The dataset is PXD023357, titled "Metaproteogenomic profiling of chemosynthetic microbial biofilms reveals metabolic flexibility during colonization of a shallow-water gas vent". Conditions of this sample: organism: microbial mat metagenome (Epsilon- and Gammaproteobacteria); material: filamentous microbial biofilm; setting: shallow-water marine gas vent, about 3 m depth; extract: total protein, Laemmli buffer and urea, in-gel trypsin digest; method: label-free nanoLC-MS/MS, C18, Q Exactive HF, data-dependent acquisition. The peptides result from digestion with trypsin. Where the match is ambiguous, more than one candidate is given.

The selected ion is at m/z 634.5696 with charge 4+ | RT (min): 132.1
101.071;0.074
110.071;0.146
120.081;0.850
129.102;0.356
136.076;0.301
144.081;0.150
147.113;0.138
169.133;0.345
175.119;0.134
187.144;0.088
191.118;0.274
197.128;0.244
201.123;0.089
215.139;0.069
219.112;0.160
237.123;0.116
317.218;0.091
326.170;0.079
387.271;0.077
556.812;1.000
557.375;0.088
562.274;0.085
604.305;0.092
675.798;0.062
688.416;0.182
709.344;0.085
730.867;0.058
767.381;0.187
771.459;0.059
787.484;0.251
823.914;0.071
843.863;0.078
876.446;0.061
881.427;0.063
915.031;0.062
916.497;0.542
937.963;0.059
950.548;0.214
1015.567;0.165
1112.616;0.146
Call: FAQGEKLDSVEDEHYVMAVLVR 0.99
PTMs: none
Chemical formula: C112H175N29O36S
Neutral mass: 2534.249 Da
Stretches of unproven order: F1-A2, Q3-K6, S9-V10, E11-H14, A18-V19, L20-V21
Peak assignments:
101.071;0.074 immonium Q
110.071;0.146 immonium H
120.081;0.850 immonium F
129.102;0.356 n/a
136.076;0.301 immonium Y
144.081;0.150 n/a
147.113;0.138 n/a
169.133;0.345 n/a
175.119;0.134 y1
187.144;0.088 n/a
191.118;0.274 a2
197.128;0.244 n/a
201.123;0.089 n/a
215.139;0.069 n/a
219.112;0.160 b2
237.123;0.116 n/a
317.218;0.091 n/a
326.170;0.079 n/a
387.271;0.077 y3
556.812;1.000 n/a
557.375;0.088 y5
562.274;0.085 n/a
604.305;0.092 n/a
675.798;0.062 n/a
688.416;0.182 y6
709.344;0.085 n/a
730.867;0.058 y12(2+)
767.381;0.187 n/a
771.459;0.059 n/a
787.484;0.251 y7
823.914;0.071 y14(2+)
843.863;0.078 n/a
876.446;0.061 n/a
881.427;0.063 y15(2+)
915.031;0.062 n/a
916.497;0.542 n/a
937.963;0.059 y16(2+)
950.548;0.214 y8
1015.567;0.165 n/a
1112.616;0.146 n/a